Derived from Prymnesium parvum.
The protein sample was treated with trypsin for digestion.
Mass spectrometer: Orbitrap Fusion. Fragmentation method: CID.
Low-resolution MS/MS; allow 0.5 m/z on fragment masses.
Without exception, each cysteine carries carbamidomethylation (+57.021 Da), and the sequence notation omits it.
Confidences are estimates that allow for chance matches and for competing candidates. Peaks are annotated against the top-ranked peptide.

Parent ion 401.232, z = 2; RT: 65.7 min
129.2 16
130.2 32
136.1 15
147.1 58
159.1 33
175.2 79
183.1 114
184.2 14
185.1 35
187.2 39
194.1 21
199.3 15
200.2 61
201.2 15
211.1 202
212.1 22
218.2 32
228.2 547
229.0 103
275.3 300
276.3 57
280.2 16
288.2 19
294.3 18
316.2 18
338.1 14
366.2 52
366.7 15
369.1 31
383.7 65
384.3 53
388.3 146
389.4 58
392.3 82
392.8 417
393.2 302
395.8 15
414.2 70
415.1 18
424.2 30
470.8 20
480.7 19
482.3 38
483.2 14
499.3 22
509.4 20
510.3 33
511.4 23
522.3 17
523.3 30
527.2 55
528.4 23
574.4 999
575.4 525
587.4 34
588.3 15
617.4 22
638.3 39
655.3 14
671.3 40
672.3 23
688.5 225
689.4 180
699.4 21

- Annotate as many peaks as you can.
  574.4 is y5, 228.2 is b2, 275.3 is y3, 688.5 is y6, 211.1 is b2-NH3, 388.3 is y4, 392.3 is precursor-H2O++, 414.2 is b3, 147.1 is y1, 638.3 is b6-NH3, 159.1 is imm(W), 510.3 is b4-NH3, 130.2 is y1-NH3, 218.2 is y2, 499.3 is a4, 415.1 is b3 isotope

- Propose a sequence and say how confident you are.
  LNWLGAK (near certain)

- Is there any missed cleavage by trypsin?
  Count: 0.

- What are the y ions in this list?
  y1, y2, y3, y4, y5 and y6.